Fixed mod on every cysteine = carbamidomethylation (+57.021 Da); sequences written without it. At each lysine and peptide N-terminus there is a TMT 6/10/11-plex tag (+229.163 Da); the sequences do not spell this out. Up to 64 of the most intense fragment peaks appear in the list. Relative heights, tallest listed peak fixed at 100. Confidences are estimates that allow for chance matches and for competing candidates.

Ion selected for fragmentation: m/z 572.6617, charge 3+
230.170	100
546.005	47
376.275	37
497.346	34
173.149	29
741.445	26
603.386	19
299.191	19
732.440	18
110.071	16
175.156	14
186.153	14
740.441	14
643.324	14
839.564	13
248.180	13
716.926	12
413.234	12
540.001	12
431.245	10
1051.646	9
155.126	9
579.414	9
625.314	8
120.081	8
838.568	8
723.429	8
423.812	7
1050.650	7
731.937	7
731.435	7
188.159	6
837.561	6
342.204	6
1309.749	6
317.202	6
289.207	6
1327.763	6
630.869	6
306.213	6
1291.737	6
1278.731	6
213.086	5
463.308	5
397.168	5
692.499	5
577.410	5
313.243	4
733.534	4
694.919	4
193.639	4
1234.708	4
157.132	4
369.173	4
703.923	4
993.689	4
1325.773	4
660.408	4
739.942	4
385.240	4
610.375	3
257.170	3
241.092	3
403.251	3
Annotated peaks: {"imm(F)": 120.081, "cleaved tag": 230.170, "a1": 369.173, "y1": 376.275, "b1": 397.168, "b2-H3PO4": 413.234, "y3(2+)": 423.812, "y4(2+)": 497.346, "prec-H3PO4(3+)": 540.001, "y6(2+)": 603.386, "b4-H3PO4": 625.314, "y7(2+)": 660.408, "y2": 733.534, "y4": 993.689}
Leading candidate: S[+79.9663]NPDFLKK
Probability correct: 99%
Next best: n/a
Mods: phosphorylation on S1
Molecular formula: C67[13C]12H130N14[15N]3O22P
Theoretical neutral mass: 1714.9628 Da
Intensity explained: 36%
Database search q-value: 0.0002
Source protein: Myosin phosphatase Rho-interacting protein (MPRIP, Q6WCQ1)
Location: 993-1000
Taxon: Homo sapiens
Precursor neutral mass: 1714.963 Da

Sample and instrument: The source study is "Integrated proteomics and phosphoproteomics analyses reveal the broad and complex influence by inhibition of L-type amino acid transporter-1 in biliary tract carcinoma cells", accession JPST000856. The sample was taken from Homo sapiens. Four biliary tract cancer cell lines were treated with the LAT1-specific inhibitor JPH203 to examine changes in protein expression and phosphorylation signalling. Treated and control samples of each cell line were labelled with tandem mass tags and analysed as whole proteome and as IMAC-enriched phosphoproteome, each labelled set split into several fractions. Recorded for this sample: strain: HuCCT1; material: biliary tract cancer cells; extract: IMAC phosphopeptide enrichment. The peptides come from proteins digested with trypsin. Acquisition was done on Q Exactive.